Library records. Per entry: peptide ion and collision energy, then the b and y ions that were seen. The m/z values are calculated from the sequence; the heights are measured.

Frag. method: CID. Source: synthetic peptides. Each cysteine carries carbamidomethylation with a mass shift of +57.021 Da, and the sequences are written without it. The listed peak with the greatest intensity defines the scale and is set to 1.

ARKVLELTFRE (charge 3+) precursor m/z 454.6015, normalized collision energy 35
226.1186=0.02 y_3^2+
228.1455=0.05 b_2
276.6425=0.09 y_4^2+
284.7001=0.12 b_5^2+
304.1616=0.20 y_2
333.1845=0.07 y_5^2+
349.2214=0.21 b_6^2+
356.2405=0.08 b_3
397.7058=0.07 y_6^2+
405.7634=0.56 b_7^2+
451.2299=0.02 y_3
529.8215=0.01 b_9^2+
552.2776=1.00 y_4
567.8295=0.15 y_9^2+
568.3929=0.29 b_5
607.8720=0.04 b_10^2+
665.3617=0.52 y_5
697.4355=0.18 b_6
794.4043=0.14 y_6
810.5196=0.04 b_7

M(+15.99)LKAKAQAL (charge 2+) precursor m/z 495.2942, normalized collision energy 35
203.1390=0.13 y_2
261.1267=0.38 b_2
294.6805=0.04 b_5^2+
330.1991=0.06 b_6^2+
331.1976=0.12 y_3
365.2345=0.35 y_7^2+
389.2217=0.66 b_3
394.2284=0.27 b_7^2+
402.2347=0.07 y_4
421.7766=0.22 y_8^2+
429.7469=0.99 b_8^2+
460.2588=0.24 b_4
530.3297=0.19 y_5
588.3538=0.21 b_5
601.3668=1.00 y_6
659.3909=0.22 b_6
729.4617=0.87 y_7
787.4495=0.24 b_7
842.5458=0.06 y_8
858.4866=0.03 b_8

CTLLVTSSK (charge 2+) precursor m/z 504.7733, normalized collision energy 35
234.1448=0.19 y_2
262.0856=0.27 b_2
321.1768=0.13 y_3
374.2342=0.02 y_7^2+
375.1697=0.36 b_3
422.2245=0.59 y_4
424.7580=0.02 y_8^2+
488.2537=0.27 b_4
521.2930=0.62 y_5
587.3221=0.14 b_5
634.3770=0.74 y_6
688.3698=0.04 b_6
747.4611=1.00 y_7
775.4019=0.02 b_7
848.5088=0.07 y_8
862.4339=0.02 b_8

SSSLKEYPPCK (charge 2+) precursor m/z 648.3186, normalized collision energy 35
262.1034=0.03 b_3
307.1435=0.06 y_2
375.1874=0.05 b_4
404.1962=0.20 y_3
446.7242=0.01 b_8^2+
461.2286=0.08 y_7^2+
495.2505=0.01 b_9^2+
501.2490=1.00 y_4
503.2824=0.07 b_5
517.7706=0.13 y_8^2+
561.2866=0.27 y_9^2+
575.2659=0.02 b_10^2+
604.8026=0.07 y_10^2+
632.3250=0.23 b_6
664.3123=0.32 y_5
793.3549=0.45 y_6
795.3883=0.62 b_7
892.4411=0.11 b_8
921.4499=0.30 y_7
989.4938=0.03 b_9
1034.5339=0.05 y_8
1121.5659=0.05 y_9
1149.5245=0.12 b_10

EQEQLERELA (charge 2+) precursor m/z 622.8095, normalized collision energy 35
203.1390=0.03 y_2
258.1085=0.07 b_2
309.1663=0.01 y_5^2+
332.1816=0.04 y_3
365.7083=0.01 y_6^2+
387.1510=0.07 b_3
457.2223=0.12 b_7^2+
488.2827=0.28 y_4
494.2589=0.07 y_8^2+
515.2096=0.07 b_4
521.7437=0.36 b_8^2+
558.2882=0.08 y_9^2+
578.2856=1.00 b_9^2+
617.3253=0.05 y_5
730.4094=0.10 y_6
757.3363=0.18 b_6
858.4680=0.04 y_7
913.4374=0.07 b_7
987.5106=0.04 y_8
1042.4800=0.10 b_8
1115.5691=0.02 y_9
1155.5641=0.01 b_9

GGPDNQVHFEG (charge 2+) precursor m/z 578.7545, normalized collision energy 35
327.1299=0.09 b_4
352.1503=0.06 y_3
441.1729=0.06 b_5
476.7172=0.06 b_9^2+
489.2092=0.31 y_4
521.7331=1.00 y_9^2+
541.2385=0.89 b_10^2+
550.2438=0.11 y_10^2+
569.2314=0.34 b_6
588.2776=0.11 y_5
668.2998=0.09 b_7
716.3362=0.11 y_6
805.3588=0.09 b_8
830.3792=0.11 y_7
952.4272=0.06 b_9

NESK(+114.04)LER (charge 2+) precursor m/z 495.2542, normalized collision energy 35
175.1190=0.25 y_1
244.0928=0.31 b_2
304.1616=0.18 y_2
330.1954=0.09 y_4^2+
331.1248=0.05 b_3
373.7114=0.11 y_5^2+
408.1983=0.02 b_6^2+
417.2456=0.46 y_3
438.2327=0.52 y_6^2+
573.2627=0.07 b_4
659.3835=0.24 y_4
686.3468=0.09 b_5
746.4155=1.00 y_5
815.3893=0.11 b_6
875.4581=0.04 y_6

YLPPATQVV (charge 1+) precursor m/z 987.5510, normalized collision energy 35
614.3508=0.01 y_6
643.3450=0.02 b_6
711.4036=1.00 y_7
771.4036=0.05 b_7
870.4720=0.19 b_8